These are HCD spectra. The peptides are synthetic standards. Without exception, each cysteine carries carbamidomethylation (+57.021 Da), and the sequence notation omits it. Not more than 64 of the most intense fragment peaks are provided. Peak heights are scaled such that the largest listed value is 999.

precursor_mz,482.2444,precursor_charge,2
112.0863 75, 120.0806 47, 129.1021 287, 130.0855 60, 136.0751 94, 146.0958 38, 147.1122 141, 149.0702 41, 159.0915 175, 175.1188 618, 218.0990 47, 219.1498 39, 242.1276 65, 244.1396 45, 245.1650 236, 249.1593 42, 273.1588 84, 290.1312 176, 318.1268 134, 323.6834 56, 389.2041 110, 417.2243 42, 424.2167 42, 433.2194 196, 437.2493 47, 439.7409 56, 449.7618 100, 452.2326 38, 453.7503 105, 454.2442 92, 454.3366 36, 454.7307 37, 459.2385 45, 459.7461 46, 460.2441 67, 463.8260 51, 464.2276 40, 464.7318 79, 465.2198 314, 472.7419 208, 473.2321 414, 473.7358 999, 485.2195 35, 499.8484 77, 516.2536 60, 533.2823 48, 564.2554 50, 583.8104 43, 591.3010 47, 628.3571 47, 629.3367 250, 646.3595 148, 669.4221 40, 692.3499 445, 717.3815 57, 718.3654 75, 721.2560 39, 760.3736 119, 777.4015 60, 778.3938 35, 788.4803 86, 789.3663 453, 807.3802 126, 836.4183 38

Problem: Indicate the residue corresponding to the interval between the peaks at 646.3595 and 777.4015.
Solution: The separation is 131.0420, consistent with methionine (M) at residue mass 131.0405.

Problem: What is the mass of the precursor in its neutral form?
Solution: Computed: 962.474 Da. Method: (m/z − 1.00728) × 2.

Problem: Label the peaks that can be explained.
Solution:
ion	m/z
y(1)	175.1188
y(4)	533.2823
y(5)	646.3595
y(5)²⁺	323.6834
y(6)	777.4015
y(6)²⁺	389.2041
b(2)	318.1268
b(6)	789.3663
y(4)-NH3	516.2536
y(5)-H2O	628.3571
y(5)-NH3	629.3367
y(6)-NH3	760.3736
a(2)	290.1312
precursor-H2O²⁺	473.2321
precursor-NH3²⁺	473.7358
internal SR	244.1396
imm(R-NH3)	112.0863
imm(W)	159.0915

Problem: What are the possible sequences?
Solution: {"WMLSRDR": "fairly confident"}

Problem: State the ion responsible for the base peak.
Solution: The m/z 473.7358 peak is precursor-NH3²⁺, meaning the whole peptide after loss of ammonia.

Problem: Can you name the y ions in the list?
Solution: y1, y4, y5 and y6.

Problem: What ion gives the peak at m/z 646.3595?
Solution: The ion observed at m/z 646.3595 is y(5). It represents the last 5 residues (LSRDR), charge 1+.